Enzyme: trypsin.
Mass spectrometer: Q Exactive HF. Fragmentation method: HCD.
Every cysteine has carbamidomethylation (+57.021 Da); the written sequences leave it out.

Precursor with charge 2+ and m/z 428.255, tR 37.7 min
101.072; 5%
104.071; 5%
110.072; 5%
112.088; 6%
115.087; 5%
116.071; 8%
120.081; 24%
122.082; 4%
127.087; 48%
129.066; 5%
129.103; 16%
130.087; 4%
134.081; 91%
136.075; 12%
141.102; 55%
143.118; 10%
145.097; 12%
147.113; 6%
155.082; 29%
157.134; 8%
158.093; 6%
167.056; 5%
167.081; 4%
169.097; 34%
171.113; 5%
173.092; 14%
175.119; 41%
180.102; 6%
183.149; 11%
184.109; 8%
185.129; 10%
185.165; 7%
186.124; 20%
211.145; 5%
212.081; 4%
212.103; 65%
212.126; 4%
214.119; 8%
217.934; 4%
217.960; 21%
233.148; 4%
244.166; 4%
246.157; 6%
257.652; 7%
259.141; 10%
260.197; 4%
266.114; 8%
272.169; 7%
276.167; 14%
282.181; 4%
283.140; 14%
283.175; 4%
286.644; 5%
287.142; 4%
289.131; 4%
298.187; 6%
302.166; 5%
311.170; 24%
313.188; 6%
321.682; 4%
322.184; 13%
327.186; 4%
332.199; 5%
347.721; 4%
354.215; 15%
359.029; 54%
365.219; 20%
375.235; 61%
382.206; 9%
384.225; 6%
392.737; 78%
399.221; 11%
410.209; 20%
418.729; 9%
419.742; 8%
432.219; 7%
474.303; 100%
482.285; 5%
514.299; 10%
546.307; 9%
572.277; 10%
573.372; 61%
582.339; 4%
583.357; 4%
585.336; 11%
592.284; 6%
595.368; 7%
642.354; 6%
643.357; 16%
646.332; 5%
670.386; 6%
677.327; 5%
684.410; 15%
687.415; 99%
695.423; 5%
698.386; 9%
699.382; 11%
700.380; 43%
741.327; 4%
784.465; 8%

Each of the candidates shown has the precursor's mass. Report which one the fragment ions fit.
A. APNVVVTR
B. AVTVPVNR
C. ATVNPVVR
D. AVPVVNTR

It is A, APNVVVTR. Matches among the b and y ions: 11 for A, 4 for B, 4 for C and 5 for D.

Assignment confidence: 99%
Annotated peaks:
- 112.088: R-NH3 immonium
- 141.102: a2
- 158.093: y1-NH3
- 169.097: b2
- 175.119: y1
- 259.141: y2-NH3
- 266.114: b3-NH3
- 276.167: y2
- 283.140: b3
- 311.170: PNV internal
- 313.188: NVV internal
- 354.215: a4
- 375.235: y3
- 382.206: b4
- 384.225: y7-NH3 2+
- 392.737: y7 2+
- 419.742: precursor-NH3 2+
- 474.303: y4
- 573.372: y5
- 670.386: y6-NH3
- 687.415: y6
- 784.465: y7